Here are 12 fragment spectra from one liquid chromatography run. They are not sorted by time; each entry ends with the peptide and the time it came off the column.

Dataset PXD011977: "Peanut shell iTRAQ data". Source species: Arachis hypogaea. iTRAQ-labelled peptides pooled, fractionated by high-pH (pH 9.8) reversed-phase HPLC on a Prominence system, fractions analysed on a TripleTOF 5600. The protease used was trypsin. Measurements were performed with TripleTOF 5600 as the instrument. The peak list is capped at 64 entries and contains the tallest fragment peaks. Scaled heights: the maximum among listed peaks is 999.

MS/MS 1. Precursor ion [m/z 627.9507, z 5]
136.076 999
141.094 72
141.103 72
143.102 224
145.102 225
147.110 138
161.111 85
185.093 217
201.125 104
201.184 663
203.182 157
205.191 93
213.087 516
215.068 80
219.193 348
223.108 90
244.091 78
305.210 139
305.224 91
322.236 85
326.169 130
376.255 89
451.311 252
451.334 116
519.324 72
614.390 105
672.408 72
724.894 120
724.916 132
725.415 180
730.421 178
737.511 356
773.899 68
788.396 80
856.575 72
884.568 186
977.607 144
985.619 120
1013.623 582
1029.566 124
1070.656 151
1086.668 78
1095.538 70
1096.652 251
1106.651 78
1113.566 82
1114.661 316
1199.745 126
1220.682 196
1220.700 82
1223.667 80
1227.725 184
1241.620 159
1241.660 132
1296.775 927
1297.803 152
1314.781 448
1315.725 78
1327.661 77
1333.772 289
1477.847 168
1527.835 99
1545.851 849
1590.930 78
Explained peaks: 136.08 = Y immonium, 185.09 = internal-PD-CO, 213.09 = internal-PD, 244.09 = internal-NE, 305.21 = whole tag, 326.17 = internal-LPD, 451.31 = y1, 614.39 = b5++, 724.89 = y9++, 730.42 = b7-H2O++, 737.51 = b1, 856.58 = a2, 884.57 = b2, 977.61 = y5, 985.62 = a3, 1013.62 = b3, 1086.67 = a4, 1096.65 = b4-H2O, 1106.65 = y6, 1114.66 = b4, 1220.68 = y7, 1296.78 = b6-H2O, 1314.78 = b6, 1333.77 = y8, 1477.85 = b7, 1527.84 = y10-H2O, 1545.85 = y10, 1590.93 = b8
Proposed sequence: [iTRAQ8plex]-K[iTRAQ8plex]FETLSYLPDLNEEQLRK[iTRAQ8plex], probability 0.99
RT: 31.0 min

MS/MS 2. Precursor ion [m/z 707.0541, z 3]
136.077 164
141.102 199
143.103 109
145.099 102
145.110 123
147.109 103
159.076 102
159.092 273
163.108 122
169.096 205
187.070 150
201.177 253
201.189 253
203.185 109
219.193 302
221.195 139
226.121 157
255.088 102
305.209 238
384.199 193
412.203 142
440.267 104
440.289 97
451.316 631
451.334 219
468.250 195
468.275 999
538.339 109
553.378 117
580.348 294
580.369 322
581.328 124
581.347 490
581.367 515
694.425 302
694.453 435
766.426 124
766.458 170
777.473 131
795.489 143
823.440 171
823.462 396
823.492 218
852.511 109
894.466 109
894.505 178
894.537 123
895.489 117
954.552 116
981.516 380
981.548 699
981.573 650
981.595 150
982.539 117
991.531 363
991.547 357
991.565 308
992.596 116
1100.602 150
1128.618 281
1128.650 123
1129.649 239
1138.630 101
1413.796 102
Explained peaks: 136.08 = Y immonium, 141.10 = internal-PA-CO, 159.08 = internal-TG, 159.09 = W immonium, 169.10 = internal-PA, 187.07 = internal-GE, 440.29 = a1, 451.32 = y1, 468.28 = b1, 580.37 = y2, 581.37 = b2, 694.45 = b3, 766.43 = y3, 777.47 = b4-H2O, 795.49 = b4, 823.46 = y4, 852.51 = b5, 894.51 = y5, 981.55 = b6, 991.55 = y6, 1128.62 = b7, 1138.63 = y7
Proposed sequence: [iTRAQ8plex]-YIITGEFPAGWEK[iTRAQ8plex], probability 0.99
RT: 36.7 min

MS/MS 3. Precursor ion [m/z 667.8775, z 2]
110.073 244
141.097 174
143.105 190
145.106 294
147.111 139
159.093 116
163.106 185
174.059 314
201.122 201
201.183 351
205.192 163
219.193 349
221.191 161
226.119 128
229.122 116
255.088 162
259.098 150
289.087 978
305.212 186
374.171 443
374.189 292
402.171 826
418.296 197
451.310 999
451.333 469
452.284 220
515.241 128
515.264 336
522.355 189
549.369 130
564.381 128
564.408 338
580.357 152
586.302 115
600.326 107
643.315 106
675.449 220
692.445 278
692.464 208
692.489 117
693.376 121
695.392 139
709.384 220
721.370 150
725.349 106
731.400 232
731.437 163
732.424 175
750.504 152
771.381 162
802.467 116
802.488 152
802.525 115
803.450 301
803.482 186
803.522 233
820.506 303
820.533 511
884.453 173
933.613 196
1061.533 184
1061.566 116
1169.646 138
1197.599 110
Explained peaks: 174.06 = b1, 289.09 = b2, 305.21 = whole tag, 374.17 = a3, 402.17 = b3, 451.31 = y1, 515.26 = b4, 564.41 = y2, 643.32 = b5, 675.45 = y3-NH3, 692.46 = y3, 771.38 = b6, 803.48 = y4-NH3, 820.53 = y4, 884.45 = b7, 933.61 = y5
Proposed sequence: [Acetyl]-MDLIQQLK[iTRAQ8plex], probability 0.99
RT: 48.4 min

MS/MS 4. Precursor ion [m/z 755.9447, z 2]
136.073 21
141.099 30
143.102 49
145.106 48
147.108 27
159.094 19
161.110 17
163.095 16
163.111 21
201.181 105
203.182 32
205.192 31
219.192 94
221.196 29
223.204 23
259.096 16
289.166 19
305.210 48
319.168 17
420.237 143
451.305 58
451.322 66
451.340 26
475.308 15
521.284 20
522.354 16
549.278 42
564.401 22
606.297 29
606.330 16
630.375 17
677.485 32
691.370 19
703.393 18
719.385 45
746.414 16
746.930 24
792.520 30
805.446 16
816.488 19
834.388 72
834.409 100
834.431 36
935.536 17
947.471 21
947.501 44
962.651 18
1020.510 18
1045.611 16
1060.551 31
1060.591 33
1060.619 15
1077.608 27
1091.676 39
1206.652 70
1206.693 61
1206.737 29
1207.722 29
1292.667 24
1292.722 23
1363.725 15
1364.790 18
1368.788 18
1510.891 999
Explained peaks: 305.21 = whole tag, 420.24 = b1, 451.32 = y1, 521.28 = a2, 549.28 = b2, 564.40 = y2, 606.30 = b3, 677.49 = y3, 719.39 = b4, 792.52 = y4, 834.41 = b5, 947.50 = b6, 1060.59 = b7, 1091.68 = y7, 1510.89 = precursor
Proposed sequence: [iTRAQ8plex]-DEGIDLLK[iTRAQ8plex], probability 0.99
RT: 20.8 min

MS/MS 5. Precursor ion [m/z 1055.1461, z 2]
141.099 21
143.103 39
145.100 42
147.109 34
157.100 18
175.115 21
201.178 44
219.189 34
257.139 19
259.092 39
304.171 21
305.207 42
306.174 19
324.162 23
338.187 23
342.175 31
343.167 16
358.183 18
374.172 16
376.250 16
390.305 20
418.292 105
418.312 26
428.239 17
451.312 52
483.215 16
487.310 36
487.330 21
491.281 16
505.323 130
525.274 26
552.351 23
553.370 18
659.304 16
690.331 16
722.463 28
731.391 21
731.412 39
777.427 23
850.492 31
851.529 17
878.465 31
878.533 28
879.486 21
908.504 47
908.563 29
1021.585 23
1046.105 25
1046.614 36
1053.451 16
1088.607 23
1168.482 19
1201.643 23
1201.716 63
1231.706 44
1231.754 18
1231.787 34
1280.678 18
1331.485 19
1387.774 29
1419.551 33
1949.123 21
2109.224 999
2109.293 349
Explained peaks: 305.21 = whole tag, 390.31 = a1, 418.29 = b1, 451.31 = y1, 487.31 = b2-H2O, 505.32 = b2, 552.35 = y2, 722.46 = y4, 731.41 = b4, 850.49 = a5, 851.53 = y5, 878.47 = b5, 1046.11 = precursor-H2O++, 1046.61 = precursor-NH3++, 1088.61 = b7, 1201.72 = b8, 1231.75 = y9, 1387.77 = b10, 2109.22 = precursor
Proposed sequence: [iTRAQ8plex]-LSPEFPIIGEGLTK[iTRAQ8plex], probability 0.99
RT: 41.3 min

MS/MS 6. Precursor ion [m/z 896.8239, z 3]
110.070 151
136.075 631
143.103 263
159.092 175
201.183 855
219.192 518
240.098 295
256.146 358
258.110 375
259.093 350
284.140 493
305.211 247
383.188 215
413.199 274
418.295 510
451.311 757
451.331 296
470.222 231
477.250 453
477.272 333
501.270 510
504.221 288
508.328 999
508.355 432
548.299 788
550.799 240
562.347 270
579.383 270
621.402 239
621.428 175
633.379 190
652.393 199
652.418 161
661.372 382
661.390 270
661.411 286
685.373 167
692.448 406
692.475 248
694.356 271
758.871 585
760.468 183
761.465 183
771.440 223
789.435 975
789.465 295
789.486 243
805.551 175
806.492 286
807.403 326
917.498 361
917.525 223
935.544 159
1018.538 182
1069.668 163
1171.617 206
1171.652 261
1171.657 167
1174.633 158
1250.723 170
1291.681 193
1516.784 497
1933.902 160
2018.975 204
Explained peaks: 305.21 = whole tag, 451.31 = y1, 548.30 = b3, 621.43 = y3, 661.39 = b4, 692.45 = y4, 771.44 = b5-H2O, 789.44 = b5, 789.49 = y5-NH3, 806.49 = y5, 917.50 = b6, 917.53 = y6-H2O, 935.54 = y6, 1018.54 = b7, 1291.68 = b10
Proposed sequence: [iTRAQ8plex]-GDAIQQTSSVFDSLENALGK[iTRAQ8plex], probability 0.99
RT: 53.8 min

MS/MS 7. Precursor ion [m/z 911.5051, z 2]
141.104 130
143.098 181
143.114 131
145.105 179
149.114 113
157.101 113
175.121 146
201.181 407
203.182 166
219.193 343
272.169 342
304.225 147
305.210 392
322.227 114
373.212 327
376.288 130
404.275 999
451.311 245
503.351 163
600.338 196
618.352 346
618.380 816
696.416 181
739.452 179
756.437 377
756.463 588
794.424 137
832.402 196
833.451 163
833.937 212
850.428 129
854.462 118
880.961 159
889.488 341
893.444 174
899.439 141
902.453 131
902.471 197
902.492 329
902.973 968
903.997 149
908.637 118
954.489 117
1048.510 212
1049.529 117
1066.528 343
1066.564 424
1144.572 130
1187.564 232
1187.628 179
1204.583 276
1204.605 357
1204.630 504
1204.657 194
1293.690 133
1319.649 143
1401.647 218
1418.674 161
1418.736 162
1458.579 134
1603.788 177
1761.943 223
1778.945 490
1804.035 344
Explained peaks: 175.12 = y1, 305.21 = whole tag, 373.21 = y3, 376.29 = a1, 404.28 = b1, 503.35 = b2, 618.38 = b3, 756.44 = y6, 854.46 = y7-NH3, 902.49 = precursor-H2O++, 902.97 = precursor-NH3++, 1048.51 = b7-H2O, 1066.53 = b7, 1187.56 = y10-NH3, 1204.61 = y10, 1293.69 = b9, 1319.65 = y11
Proposed sequence: [iTRAQ8plex]-VVDTMTDNLRPTR, probability 0.99
RT: 19.3 min

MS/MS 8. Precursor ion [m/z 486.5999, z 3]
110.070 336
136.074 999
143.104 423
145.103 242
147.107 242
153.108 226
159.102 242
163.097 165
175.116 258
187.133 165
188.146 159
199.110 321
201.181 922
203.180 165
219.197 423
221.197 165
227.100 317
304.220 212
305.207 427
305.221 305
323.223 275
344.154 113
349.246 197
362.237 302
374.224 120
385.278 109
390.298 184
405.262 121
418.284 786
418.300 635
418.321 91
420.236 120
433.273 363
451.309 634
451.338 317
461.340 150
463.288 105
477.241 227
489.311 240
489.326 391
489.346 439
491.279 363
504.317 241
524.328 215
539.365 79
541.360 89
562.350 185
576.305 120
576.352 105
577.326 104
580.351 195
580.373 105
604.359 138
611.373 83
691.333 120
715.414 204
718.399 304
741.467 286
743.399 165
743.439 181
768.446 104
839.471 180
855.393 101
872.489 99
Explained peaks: 136.07 = Y immonium, 175.12 = y1, 362.24 = b1, 463.29 = a2, 477.24 = y4, 491.28 = b2, 576.31 = y5, 604.36 = b3, 691.33 = y6
Proposed sequence: [iTRAQ8plex]-GEIYDVSQSR, probability 0.99
RT: 11.1 min

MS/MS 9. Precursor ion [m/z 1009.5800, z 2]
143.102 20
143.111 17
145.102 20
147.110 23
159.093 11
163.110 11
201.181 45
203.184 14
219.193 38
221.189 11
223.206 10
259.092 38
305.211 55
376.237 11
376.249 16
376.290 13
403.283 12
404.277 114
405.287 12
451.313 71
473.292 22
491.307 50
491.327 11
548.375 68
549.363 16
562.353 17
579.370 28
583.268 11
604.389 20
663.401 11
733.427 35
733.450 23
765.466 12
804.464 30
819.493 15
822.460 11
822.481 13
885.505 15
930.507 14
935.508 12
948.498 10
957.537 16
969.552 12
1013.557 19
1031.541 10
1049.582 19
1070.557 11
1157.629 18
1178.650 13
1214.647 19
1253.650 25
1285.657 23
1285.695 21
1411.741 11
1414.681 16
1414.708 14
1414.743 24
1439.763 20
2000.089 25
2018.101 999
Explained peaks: 159.09 = W immonium, 305.21 = whole tag, 376.29 = a1, 404.28 = b1, 451.31 = y1, 491.31 = b2, 562.35 = y2-NH3, 579.37 = y2, 604.39 = b3, 733.45 = b4, 765.47 = y3, 804.46 = b5, 822.48 = y4, 930.51 = b7-H2O, 969.55 = y5, 1049.58 = b8, 1157.63 = y7, 1178.65 = b9-H2O, 1214.65 = y8, 1253.65 = b10, 1285.70 = y9, 1414.74 = y10, 1439.76 = b11
Proposed sequence: [iTRAQ8plex]-VSIEAGSTFGWQK[iTRAQ8plex], probability 0.99
RT: 26.6 min

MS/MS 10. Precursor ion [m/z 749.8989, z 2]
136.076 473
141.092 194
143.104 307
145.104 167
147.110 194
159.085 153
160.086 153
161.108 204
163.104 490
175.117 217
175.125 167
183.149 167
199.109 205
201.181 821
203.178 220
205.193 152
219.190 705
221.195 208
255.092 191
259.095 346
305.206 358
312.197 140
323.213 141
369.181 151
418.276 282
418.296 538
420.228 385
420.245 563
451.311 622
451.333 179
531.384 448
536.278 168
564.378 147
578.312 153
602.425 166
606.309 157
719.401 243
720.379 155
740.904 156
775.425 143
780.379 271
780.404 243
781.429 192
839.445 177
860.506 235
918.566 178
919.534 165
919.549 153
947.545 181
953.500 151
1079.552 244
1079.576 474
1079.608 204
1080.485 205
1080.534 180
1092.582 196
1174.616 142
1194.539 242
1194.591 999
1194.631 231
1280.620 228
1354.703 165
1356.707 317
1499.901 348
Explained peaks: 136.08 = Y immonium, 175.12 = y1, 420.25 = b1, 606.31 = b2, 719.40 = b3, 740.90 = precursor-H2O++, 780.40 = y7, 953.50 = b5, 1079.55 = y9, 1194.59 = b8-NH3
Proposed sequence: [iTRAQ8plex]-DWLYASGNIR, probability 0.95
RT: 23.4 min

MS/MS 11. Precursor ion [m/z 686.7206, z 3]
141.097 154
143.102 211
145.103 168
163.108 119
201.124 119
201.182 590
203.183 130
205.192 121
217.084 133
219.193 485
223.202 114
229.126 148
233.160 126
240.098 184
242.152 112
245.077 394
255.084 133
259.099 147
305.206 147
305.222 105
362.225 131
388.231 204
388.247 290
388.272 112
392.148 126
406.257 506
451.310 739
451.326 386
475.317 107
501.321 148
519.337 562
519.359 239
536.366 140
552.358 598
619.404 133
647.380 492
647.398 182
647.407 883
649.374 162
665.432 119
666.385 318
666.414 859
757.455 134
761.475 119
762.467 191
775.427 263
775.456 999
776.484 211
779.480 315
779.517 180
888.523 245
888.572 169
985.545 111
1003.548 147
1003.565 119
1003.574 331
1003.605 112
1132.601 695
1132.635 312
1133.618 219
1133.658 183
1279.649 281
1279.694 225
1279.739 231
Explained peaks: 406.26 = b1, 451.31 = y1, 501.32 = b2-H2O, 519.34 = b2, 552.36 = y2, 619.40 = a3, 647.41 = b3, 649.37 = y3-NH3, 666.41 = y3, 757.46 = b4-H2O, 761.48 = y4-H2O, 762.47 = y4-NH3, 775.46 = b4, 779.48 = y4, 888.52 = b5, 985.55 = b6-H2O, 1003.57 = b6, 1132.60 = b7, 1279.69 = b8
Proposed sequence: [iTRAQ8plex]-TLQQIDEFLNTK[iTRAQ8plex], probability 0.99
RT: 43.9 min

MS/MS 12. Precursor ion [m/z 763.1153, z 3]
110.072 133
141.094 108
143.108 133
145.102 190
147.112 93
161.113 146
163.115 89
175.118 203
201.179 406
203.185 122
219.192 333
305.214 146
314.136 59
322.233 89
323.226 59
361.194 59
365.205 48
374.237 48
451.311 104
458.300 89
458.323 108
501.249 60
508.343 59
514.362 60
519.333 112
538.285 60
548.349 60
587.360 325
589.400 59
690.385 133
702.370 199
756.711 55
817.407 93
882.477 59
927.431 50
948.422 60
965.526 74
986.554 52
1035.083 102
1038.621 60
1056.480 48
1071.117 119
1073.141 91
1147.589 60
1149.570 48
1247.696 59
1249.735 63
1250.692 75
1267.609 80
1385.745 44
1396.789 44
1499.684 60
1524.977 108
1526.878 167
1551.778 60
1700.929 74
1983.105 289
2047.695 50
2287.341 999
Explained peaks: 175.12 = y1, 458.30 = y4, 587.36 = y5, 702.37 = y6, 817.41 = y7, 1038.62 = b4, 1983.11 = b10-NH3
Proposed sequence: [iTRAQ8plex]-K[iTRAQ8plex]VSDK[iTRAQ8plex]DDEGIIR, probability 0.99
RT: 7.8 min